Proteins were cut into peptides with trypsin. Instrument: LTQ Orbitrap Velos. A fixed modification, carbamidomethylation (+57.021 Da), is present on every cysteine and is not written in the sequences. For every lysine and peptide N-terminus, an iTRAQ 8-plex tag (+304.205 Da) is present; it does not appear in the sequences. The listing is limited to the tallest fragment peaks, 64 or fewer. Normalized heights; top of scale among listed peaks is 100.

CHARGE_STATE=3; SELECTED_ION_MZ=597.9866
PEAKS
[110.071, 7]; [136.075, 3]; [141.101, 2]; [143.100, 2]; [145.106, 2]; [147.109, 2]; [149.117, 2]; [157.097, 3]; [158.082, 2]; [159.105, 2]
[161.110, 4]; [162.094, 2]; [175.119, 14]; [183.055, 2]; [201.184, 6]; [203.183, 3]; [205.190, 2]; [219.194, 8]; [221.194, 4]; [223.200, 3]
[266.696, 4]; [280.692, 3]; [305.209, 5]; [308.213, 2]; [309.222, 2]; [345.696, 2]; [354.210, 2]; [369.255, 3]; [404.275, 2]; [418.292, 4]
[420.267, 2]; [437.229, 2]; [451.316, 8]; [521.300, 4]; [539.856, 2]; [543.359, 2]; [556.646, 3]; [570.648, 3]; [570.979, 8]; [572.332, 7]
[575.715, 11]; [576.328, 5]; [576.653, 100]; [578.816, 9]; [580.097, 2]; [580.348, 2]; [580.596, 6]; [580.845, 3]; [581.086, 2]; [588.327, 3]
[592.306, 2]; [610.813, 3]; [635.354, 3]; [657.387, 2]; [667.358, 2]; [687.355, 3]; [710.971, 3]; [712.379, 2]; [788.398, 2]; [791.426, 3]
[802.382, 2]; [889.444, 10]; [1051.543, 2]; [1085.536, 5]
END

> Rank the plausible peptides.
{"VRM[+15.9949]PVSDDLFHR": 0.99}

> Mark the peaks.
175.119: y1; 572.332: y4; 687.355: y5; 802.382: y6; 1085.536: y9; 404.275: b1; 280.692: b2^2; 354.210: b3^2; 610.813: b8^2; 667.358: b9^2; 543.359: b2-17; 345.696: b3-17^2; 576.653: prec-64^3; 592.306: prec-17^3; 110.071: immonium H; 305.209: intact tag

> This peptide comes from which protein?
RmlD-like substrate binding domain-containing protein (PHATRDRAFT_23281, B7GAV2), residues 156 to 167.

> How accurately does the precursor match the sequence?
The theoretical value, m/z 597.9874, yields a relative error of -1.4 ppm.

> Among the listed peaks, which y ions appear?
y1, y4, y5, y6 and y9.

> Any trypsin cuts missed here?
1 (after R2).